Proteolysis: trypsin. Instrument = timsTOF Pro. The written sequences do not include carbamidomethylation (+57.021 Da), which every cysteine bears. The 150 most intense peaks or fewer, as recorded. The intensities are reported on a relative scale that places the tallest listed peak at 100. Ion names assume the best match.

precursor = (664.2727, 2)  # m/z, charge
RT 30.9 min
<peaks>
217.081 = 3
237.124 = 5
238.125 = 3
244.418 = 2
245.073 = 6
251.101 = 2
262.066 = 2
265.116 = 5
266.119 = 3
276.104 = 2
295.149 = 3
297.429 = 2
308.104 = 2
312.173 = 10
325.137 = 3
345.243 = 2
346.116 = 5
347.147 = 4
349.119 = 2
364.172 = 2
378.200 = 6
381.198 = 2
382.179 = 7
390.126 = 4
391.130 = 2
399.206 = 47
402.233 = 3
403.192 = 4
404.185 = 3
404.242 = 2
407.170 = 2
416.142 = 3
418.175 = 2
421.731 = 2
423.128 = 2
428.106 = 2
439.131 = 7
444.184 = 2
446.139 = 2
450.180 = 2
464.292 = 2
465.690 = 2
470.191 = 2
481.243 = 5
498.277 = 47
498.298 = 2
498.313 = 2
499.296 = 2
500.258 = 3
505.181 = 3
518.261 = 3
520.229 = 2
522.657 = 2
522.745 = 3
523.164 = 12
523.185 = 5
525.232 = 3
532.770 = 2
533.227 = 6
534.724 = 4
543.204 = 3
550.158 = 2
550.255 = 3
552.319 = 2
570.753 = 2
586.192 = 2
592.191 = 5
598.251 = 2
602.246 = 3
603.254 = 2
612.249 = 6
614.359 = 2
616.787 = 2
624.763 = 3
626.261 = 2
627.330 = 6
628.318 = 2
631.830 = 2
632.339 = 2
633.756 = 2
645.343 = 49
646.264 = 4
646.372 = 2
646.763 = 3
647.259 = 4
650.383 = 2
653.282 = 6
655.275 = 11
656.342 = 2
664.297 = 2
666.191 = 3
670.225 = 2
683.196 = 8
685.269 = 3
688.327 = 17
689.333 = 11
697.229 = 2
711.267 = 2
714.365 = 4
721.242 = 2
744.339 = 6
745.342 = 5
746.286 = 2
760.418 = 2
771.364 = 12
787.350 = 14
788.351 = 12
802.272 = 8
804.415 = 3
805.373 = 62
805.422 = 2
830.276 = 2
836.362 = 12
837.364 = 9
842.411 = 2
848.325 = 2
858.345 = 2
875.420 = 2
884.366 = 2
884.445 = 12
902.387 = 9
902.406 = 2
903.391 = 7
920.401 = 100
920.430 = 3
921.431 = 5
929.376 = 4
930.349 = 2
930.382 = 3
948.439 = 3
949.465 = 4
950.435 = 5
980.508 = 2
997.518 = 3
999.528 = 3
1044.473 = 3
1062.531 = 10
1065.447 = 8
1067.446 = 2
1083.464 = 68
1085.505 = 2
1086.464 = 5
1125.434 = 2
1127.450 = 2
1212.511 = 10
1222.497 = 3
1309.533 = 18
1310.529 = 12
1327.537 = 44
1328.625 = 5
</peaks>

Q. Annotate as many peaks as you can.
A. y7 (920.401) | y8 (1083.464) | y6 (805.373) | y5 (645.343) | y3 (399.206) | y4 (498.277) | prec (1327.537) | b4 (523.164) | y9 (1212.511) | y2 (312.173) | y7-H2O (902.387) | b5 (683.196) | y8-H2O (1065.447) | y3-NH3 (382.179) | y7-H2O 13C (903.391) | y8-H2O 2+ (533.227) | y5-H2O (627.330) | b2 (245.073) | y4-NH3 (481.243) | b3-H2O (390.126) | y6 2+ (403.192) | a2 (217.081) | y2-NH3 (295.149) | y9-NH3 2+ (598.251) | y3-H2O (381.198) | y5-NH3 (628.318) | internal CF (308.104) | internal CFV (407.170) | b3-H2O 13C (391.130) | internal YDCF (586.192)

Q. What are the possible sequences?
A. DEYDCFVSHR (99%)
Likely co-fragmented peptide: TYLIM(ox)GNDGPTK [z=2] - b2 (265.116) | b3 (378.200) | y4 (402.233) | y7 (688.327) | y9 (948.439)